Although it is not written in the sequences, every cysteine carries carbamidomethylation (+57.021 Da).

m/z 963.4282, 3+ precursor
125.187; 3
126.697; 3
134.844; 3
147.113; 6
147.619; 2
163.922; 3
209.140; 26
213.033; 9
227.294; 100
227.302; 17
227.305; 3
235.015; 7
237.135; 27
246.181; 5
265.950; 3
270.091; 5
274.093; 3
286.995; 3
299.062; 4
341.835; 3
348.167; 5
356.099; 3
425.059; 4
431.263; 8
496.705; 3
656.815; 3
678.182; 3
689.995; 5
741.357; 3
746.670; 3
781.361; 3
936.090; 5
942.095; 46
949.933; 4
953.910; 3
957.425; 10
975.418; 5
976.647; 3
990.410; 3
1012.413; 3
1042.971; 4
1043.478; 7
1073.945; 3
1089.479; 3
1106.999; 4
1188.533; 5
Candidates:
1) HVEM(ox)YQWVETEESREYTEDGQVK	90%
PTMs: oxidation on M4
Precursor mass error: +0.7 ppm
Matched intensity: 44%
Bond coverage: 10 of 22
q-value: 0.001
Organism: Homo sapiens
Residues whose order the peaks leave open: H1-V2, E3-M4, E9-E15, Y16-D19, G20-Q21
Assignments:
| m/z | ion |
|---|---|
| 147.113 | y1 |
| 209.140 | a2 |
| 237.135 | b2 |
| 246.181 | y2 |
| 348.167 | b3-H2O |
| 431.263 | y4 |
| 942.095 | p-CH4SO+++ |
| 949.933 | y16++ |
| 957.425 | p-H2O+++ |
| 975.418 | b15++ |
| 990.410 | b7 |
| 1042.971 | y17++ |
| 1043.478 | y17++ M+1 |
| 1089.479 | b8 |
| 1106.999 | y18++ |
| 1188.533 | y19++ |

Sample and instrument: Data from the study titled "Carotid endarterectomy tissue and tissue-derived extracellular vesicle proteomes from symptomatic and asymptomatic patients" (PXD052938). The biological source of the sample is Homo sapiens. Tissue was pulverised and extracted in RIPA buffer. EVs were isolated by collagenase digestion, size exclusion chromatography and density gradient ultracentrifugation. Digestion used the PreOmics iST kit (Lys-C/trypsin). Label-free LC-MS/MS was run on an Orbitrap Exploris 480. Peptides were generated by digestion with trypsin. Acquired on Orbitrap Exploris 480 with HCD.